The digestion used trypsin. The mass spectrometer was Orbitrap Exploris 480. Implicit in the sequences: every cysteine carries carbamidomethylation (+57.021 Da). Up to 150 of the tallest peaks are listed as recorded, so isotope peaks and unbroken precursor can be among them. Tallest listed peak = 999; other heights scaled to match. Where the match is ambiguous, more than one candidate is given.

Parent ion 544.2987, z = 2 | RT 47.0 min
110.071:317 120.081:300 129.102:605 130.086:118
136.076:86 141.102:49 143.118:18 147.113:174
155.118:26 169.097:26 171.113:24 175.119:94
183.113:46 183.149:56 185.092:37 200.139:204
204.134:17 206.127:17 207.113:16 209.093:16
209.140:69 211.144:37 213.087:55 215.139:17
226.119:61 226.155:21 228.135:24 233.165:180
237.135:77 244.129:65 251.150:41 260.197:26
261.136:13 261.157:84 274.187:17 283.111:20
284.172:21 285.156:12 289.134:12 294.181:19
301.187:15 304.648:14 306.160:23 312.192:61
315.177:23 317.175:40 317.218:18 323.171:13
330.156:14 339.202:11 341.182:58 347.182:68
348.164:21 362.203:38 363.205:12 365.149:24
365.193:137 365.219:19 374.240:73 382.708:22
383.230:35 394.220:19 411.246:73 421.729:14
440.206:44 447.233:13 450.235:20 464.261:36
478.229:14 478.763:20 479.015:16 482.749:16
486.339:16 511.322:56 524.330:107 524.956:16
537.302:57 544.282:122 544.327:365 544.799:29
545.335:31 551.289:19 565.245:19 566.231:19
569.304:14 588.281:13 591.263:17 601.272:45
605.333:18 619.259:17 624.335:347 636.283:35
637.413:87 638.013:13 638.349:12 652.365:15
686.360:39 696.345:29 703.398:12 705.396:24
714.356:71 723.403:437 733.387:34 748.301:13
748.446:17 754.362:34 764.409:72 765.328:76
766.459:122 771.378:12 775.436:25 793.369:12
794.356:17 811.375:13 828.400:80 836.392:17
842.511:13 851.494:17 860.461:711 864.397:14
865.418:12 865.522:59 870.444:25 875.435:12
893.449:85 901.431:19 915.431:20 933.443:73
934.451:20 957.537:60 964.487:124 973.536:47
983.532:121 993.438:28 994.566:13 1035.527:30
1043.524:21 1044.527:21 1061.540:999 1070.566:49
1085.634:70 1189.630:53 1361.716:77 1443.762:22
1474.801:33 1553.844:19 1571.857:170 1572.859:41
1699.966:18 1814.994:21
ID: NLHVSYGGIK - very high, 99%
Mods: none
Chemical formula: C49H78N14O14
Precursor mass error: +0.6 ppm
Share of listed intensity explained: 39%
Peak identities:
860.461 → y(8)
129.102 → y(1)-H2O
723.403 → y(7)
624.335 → y(6)
110.071 → immonium H
200.139 → a(2)
147.113 → y(1)
365.193 → b(3)
130.086 → y(1)-NH3
136.076 → immonium Y
828.400 → b(8)
374.240 → y(4)
714.356 → b(6)
347.182 → b(3)-H2O
537.302 → y(5)
686.360 → a(6)
362.203 → y(7)++
464.261 → b(4)
696.345 → b(6)-H2O
260.197 → y(2)
228.135 → b(2)
705.396 → y(7)-H2O
348.164 → b(3)-NH3
478.763 → y(9)-NH3++
551.289 → b(5)
317.218 → y(3)
421.729 → y(8)-H2O++
811.375 → b(8)-NH3
447.233 → b(4)-NH3
771.378 → b(7)